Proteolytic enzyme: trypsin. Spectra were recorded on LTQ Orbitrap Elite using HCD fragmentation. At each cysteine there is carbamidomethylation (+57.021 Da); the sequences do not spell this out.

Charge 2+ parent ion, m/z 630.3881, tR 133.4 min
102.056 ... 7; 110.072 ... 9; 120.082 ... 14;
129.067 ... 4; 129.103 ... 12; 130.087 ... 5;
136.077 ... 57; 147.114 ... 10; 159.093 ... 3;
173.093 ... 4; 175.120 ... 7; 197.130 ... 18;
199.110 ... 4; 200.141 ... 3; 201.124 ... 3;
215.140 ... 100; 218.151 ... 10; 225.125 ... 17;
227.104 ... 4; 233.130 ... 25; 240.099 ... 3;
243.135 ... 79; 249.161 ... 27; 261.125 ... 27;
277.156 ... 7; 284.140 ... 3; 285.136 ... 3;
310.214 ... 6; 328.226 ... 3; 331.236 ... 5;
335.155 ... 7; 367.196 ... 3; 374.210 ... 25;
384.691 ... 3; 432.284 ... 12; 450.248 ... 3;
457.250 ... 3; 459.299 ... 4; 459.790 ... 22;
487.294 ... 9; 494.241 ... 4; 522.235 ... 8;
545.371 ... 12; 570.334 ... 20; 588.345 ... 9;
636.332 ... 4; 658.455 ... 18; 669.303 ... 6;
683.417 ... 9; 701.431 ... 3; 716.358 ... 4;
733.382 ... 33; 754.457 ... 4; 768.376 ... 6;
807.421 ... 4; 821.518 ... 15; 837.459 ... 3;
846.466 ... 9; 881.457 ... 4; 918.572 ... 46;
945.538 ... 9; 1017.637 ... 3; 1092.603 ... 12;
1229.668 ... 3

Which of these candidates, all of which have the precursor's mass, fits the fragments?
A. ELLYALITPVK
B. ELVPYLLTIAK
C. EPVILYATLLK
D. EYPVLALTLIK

Choice B, ELVPYLLTIAK.

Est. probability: 0.99
Assigned peaks:
147.114: y(1)+
218.151: y(2)+
331.236: y(3)+
432.284: y(4)+
545.371: y(5)+
658.455: y(6)+
821.518: y(7)+
918.572: y(8)+
459.790: y(8)++
1017.637: y(9)+
243.135: b(2)+
129.103: y(1)-H2O+
130.087: y(1)-NH3+
200.141: y(2)-H2O+
201.124: y(2)-NH3+
225.125: b(2)-H2O+
102.056: a(1)+
215.140: a(2)+
197.130: int(VP)
233.130: int(PY-CO)
249.161: int(YL-CO)
261.125: int(PY)
277.156: int(YL)
310.214: int(LVP)
328.226: int(LLT)
374.210: int(PYL)
487.294: int(PYLL)
588.345: int(PYLLT)
701.431: int(PYLLTI)
136.077: imm(Y)